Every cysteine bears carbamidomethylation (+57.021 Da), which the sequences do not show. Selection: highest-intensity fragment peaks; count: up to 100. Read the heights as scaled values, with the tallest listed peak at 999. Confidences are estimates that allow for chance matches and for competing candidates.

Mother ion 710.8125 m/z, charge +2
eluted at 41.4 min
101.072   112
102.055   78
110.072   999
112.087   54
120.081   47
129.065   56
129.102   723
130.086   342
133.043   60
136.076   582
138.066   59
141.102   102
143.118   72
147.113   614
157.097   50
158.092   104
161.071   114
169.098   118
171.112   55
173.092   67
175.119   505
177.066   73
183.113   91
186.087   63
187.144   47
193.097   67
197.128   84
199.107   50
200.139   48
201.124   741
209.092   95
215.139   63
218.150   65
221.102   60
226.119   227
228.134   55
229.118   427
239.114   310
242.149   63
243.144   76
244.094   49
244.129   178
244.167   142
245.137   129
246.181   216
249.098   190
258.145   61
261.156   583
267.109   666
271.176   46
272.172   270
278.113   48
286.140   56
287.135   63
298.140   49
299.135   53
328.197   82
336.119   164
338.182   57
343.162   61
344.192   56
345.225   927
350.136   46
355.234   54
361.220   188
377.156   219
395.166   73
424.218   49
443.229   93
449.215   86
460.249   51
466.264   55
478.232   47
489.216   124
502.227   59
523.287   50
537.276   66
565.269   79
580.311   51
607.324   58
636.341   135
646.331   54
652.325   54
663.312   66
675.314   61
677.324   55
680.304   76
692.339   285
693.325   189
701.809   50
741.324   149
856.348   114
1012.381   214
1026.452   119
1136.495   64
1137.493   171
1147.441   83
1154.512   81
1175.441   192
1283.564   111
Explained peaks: no assignments
Likeliest peptide: none found
Measured neutral mass: 1419.610 Da

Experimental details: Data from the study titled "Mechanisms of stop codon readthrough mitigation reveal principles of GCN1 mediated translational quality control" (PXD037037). Species in the dataset: Caenorhabditis elegans and Homo sapiens. The sample was digested using trypsin. Peptides were fragmented with HCD and the spectra were recorded on Q Exactive HF.